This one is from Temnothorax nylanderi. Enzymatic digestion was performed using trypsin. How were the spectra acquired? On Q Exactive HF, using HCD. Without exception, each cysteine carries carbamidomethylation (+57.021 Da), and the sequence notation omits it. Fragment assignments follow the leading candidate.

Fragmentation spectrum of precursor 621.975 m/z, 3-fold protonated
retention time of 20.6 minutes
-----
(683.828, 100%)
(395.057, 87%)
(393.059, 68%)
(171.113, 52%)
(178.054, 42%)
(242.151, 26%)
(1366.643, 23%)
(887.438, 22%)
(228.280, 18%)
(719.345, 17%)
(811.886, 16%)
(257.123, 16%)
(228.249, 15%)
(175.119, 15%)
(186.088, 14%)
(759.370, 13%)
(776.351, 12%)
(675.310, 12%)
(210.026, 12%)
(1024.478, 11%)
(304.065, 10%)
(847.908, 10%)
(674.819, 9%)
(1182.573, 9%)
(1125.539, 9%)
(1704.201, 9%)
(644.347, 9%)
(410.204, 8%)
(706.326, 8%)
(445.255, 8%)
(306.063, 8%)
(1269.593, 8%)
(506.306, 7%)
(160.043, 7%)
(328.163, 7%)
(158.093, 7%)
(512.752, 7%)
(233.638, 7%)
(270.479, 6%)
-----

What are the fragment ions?
y(1) +R: 175.119
y(4) +QAA: 445.255
y(6) +AQ: 644.347
y(7) +D: 759.370
y(8) +Q: 887.438
y(9)^2 +H: 512.752
y(10) +T: 1125.539
y(11) +G: 1182.573
y(12) +S: 1269.593
y(13) +P: 1366.643
y(13)^2: 683.828
y(14)^2 +A: 719.345
y(16)^2 +AN: 811.886
b(2) +VA: 171.113
b(3) +A: 242.151
y(1)-NH3: 158.093
y(13)-H2O^2: 674.819
y(13)-NH3^2: 675.310
b(5)-NH3: 410.204
internal-AN: 186.088
internal-QQ: 257.123
internal-AQQ: 328.163

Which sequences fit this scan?
VAAANAPSGTHQDAQQAAR
Conf.: confident, 99%

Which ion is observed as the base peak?
The peak at m/z 683.828 belongs to y(13)^2, i.e. the last 13 residues (PSGTHQDAQQAAR), charge 2+.

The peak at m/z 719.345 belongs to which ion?
For m/z 719.345, the assignment is y(14)^2: the last 14 residues (APSGTHQDAQQAAR), charge 2+.